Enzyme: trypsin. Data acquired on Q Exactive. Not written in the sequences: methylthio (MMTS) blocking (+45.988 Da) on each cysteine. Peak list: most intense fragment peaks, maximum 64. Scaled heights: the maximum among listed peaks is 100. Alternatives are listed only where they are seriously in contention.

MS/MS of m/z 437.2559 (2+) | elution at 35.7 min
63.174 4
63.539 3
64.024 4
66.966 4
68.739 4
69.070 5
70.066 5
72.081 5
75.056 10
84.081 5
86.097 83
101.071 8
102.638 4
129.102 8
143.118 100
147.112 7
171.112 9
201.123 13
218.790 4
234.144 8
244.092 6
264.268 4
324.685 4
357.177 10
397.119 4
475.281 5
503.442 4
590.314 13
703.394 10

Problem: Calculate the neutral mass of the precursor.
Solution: A neutral mass of 872.497 Da follows from (m/z − 1.00728) × 2.

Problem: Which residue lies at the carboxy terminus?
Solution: Lysine, i.e. K.

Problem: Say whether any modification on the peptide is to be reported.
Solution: No, nothing to report.

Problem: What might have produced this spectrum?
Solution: GIIDQLSK
Certainty: 99%

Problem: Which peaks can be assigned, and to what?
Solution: a2 143.118, imm. L/I 86.097, y5 590.314, internal-LS 201.123, internal-IDQ 357.177, y6 703.394, b2 171.112, imm. Q 101.071, y2 234.144, y1-H2O 129.102, y1 147.112, internal-DQ 244.092, y4 475.281, imm. K-NH3 84.081

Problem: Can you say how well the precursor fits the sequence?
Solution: A theoretical m/z of 437.2556 puts the error at +0.6 ppm.

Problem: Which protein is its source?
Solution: Serine protease inhibitor 3/4 isoform X1 (LOC103518206, A0A3Q0JCE8), residues 57 to 64.

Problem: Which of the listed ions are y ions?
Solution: y1, y2, y4, y5 and y6.

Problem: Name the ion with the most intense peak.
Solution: m/z: 143.118 | Ion: a2 | Description: the first 2 residues (GI), charge 1+, minus CO